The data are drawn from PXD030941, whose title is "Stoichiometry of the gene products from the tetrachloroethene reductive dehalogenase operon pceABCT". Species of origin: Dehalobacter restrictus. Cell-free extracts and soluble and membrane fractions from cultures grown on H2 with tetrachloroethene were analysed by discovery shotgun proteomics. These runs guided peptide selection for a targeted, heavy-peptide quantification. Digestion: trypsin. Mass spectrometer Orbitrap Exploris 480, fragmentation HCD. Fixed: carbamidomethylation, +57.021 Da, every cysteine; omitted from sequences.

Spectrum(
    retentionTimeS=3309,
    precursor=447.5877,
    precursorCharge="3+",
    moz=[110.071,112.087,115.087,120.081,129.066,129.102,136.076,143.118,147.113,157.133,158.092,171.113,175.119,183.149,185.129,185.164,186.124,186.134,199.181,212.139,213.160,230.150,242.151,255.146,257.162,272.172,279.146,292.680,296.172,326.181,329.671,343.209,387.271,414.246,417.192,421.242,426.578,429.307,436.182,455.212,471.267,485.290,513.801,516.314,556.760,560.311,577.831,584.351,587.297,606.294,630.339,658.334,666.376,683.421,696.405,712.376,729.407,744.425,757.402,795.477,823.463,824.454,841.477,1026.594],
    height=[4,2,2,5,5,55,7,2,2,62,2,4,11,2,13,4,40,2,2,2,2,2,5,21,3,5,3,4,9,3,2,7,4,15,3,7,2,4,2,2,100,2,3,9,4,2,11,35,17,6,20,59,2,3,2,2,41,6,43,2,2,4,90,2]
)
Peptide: RMEIGAVIGAAPR (confidence 99%)
Mass error: +1.4 ppm
Backbone bonds with an ion: 9 of 12
Organism: Dehalobacter restrictus
Precursor neutral mass: 1339.741 Da
Order taken from the database: R1-E3, I4-G5
Identified fragments: [(175.119, "y1"), (272.172, "y2"), (343.209, "y3"), (414.246, "y4"), (471.267, "y5"), (584.351, "y6"), (292.680, "y6^2"), (683.421, "y7"), (417.192, "b3"), (587.297, "b5"), (658.334, "b6"), (329.671, "b6^2"), (757.402, "b7"), (158.092, "y1-17"), (255.146, "y2-17"), (326.181, "y3-17"), (630.339, "a6"), (729.407, "a7"), (129.066, "GA internal"), (143.118, "IG-28 internal"), (171.113, "IG internal"), (185.164, "VI-28 internal"), (213.160, "VI internal"), (112.087, "R-17 immonium")]
Probably co-isolated: ALGAGKPLDEVLR (3+, m/z 446.93): b2 185.129, b3 242.151, y3 387.271, y4 516.314, y6 744.425, b9 823.463, y7 841.477, y9 1026.594